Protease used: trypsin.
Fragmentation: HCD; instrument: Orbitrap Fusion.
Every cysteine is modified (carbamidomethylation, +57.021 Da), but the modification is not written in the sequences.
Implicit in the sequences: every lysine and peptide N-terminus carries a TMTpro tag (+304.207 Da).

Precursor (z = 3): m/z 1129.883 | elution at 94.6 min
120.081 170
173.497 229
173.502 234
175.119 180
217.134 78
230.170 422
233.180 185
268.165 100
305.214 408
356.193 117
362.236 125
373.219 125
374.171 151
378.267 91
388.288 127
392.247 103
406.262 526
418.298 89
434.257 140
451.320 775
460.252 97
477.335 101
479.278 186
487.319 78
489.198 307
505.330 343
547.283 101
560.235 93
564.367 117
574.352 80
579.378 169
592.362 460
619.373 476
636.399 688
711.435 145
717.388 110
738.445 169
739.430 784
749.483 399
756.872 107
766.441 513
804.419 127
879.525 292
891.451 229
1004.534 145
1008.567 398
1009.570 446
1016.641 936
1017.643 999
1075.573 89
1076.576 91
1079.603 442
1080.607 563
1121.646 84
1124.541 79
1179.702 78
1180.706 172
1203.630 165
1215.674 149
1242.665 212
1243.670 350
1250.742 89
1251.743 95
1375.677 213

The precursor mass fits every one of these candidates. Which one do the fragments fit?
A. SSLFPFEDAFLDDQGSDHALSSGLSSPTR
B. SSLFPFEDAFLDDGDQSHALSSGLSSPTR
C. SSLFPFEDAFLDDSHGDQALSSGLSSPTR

Choose C, SSLFPFEDAFLDDSHGDQALSSGLSSPTR. In terms of matched b and y ions, the counts are 13 for A, 13 for B and 16 for C.

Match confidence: 99%
Ion assignments: 739.430 is b4, 592.362 is b3, 305.214 is tag ion, 489.198 is int(PFED), 891.451 is y9, 1375.677 is y14, 479.278 is b2, 175.119 is y1, 120.081 is imm(F), 1203.630 is y12, 374.171 is int(PFE), 711.435 is a4, 1004.534 is y10, 804.419 is y8, 373.219 is y3, 564.367 is a3, 356.193 is y3-NH3, 717.388 is y7, 756.872 is y15++, 392.247 is b1, 547.283 is y5, 460.252 is y4, 560.235 is int(PFEDA), 1076.576 is y11 isotope, 1075.573 is y11, 574.352 is b3-H2O
Another precursor seems to contribute: TVNFLEAYPGILGQK, charge 2, m/z 1129.65; its peaks: 451.320 is y1, 505.330 is b2, 579.378 is y2, 619.373 is b3, 636.399 is y3, 749.483 is y4, 766.441 is b4, 879.525 is b5, 1008.567 is b6, 1016.641 is y7, 1079.603 is b7, 1179.702 is y8, 1242.665 is b8, 1250.742 is y9